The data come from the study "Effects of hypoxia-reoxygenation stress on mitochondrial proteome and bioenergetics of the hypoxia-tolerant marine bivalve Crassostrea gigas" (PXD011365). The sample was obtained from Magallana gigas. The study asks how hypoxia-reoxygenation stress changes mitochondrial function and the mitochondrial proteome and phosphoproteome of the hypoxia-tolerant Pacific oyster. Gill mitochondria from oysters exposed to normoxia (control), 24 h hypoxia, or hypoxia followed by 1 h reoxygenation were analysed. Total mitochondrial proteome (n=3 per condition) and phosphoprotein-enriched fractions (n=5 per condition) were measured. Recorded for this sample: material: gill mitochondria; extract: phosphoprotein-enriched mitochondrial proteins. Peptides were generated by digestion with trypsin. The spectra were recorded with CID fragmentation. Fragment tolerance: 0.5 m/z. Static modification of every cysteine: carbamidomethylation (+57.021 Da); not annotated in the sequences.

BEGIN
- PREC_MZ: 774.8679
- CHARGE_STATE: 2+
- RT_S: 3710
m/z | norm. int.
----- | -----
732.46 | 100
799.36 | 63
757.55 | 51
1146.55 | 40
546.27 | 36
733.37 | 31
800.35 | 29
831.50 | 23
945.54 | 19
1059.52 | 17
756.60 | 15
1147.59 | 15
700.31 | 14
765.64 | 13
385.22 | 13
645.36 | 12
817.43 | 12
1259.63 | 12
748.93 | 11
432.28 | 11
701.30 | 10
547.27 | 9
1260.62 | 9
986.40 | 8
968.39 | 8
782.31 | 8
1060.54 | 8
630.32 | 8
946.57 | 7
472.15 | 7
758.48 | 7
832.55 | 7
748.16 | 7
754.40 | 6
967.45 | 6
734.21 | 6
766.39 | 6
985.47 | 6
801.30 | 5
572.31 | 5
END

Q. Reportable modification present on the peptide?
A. No reportable modification.

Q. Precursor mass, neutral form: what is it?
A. The calculation (m/z − 1.00728) × 2 returns 1547.721 Da.

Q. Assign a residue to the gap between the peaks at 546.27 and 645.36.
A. For a gap of 99.09, the match is valine (V), with residue mass 99.07.

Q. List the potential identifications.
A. ECISNNVSVNGLDK (firm)

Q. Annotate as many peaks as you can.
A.
* 432.28 = y4
* 546.27 = y5
* 645.36 = y6
* 732.46 = y7
* 831.50 = y8
* 945.54 = y9
* 1059.52 = y10
* 1146.55 = y11
* 1259.63 = y12
* 630.32 = y12(2+)
* 817.43 = b7
* 385.22 = b3-H2O
* 472.15 = b4-H2O
* 700.31 = b6-H2O
* 799.36 = b7-H2O
* 985.47 = b9-H2O
* 986.40 = b9-NH3
* 765.64 = prec-H2O(2+)
* 547.27 = y5 iso1
* 733.37 = y7 iso1
* 832.55 = y8 iso1
* 946.57 = y9 iso1
* 1060.54 = y10 iso1
* 1147.59 = y11 iso1
* 1260.62 = y12 iso1

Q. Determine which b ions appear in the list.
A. b7.